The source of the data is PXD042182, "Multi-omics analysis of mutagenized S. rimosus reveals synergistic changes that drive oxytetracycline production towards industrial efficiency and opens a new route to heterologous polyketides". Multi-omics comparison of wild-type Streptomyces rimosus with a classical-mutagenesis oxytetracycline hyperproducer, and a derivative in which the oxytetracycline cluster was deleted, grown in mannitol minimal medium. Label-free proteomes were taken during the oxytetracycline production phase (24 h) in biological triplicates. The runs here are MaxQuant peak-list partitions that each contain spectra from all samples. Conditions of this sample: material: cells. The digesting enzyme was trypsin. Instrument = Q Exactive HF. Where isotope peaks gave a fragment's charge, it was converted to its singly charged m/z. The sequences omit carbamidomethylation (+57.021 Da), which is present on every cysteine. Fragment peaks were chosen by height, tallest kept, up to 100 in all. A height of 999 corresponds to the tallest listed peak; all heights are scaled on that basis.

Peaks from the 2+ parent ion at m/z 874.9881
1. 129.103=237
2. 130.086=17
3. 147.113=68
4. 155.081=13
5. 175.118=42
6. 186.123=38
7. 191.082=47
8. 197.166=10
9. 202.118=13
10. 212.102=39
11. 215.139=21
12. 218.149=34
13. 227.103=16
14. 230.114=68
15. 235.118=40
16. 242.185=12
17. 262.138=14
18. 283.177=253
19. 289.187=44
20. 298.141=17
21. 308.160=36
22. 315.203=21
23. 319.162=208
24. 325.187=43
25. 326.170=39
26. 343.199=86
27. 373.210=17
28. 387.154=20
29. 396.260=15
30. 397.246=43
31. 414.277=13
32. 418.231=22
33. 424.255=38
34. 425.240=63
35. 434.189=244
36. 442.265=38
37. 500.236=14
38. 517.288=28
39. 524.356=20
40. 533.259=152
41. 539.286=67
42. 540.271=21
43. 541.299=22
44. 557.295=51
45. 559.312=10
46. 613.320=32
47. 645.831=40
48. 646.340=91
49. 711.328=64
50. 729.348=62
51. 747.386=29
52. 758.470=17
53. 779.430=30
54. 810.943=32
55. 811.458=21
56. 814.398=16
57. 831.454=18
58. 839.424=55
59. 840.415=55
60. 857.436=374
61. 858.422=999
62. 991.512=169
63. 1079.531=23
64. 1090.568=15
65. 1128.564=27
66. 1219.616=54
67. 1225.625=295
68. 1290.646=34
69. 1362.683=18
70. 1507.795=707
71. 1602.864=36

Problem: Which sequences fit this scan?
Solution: KLPGKPHPDTFLEAAK
P(correct): 0.99
Next best: -

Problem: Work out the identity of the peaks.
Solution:
y(14) 1507.80
y(11) 1225.63
internal-PGK 283.18
y(1)-18 129.10
y(9) 991.51
y(1) 147.11
y(3) 289.19
b(15) 1602.86
y(2) 218.15
y(15)^2+ 810.94
y(11)^2+ 613.32
y(7) 779.43
internal-PGKPH 517.29
y(10) 1128.56
y(4) 418.23
b(5) 524.36
y(1)-17 130.09
b(7) 758.47
b(4) 396.26
b(2) 242.19

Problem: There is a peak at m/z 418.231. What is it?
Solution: The peak at m/z 418.231 is assigned to y(4), which represents the last 4 residues (EAAK), charge 1+.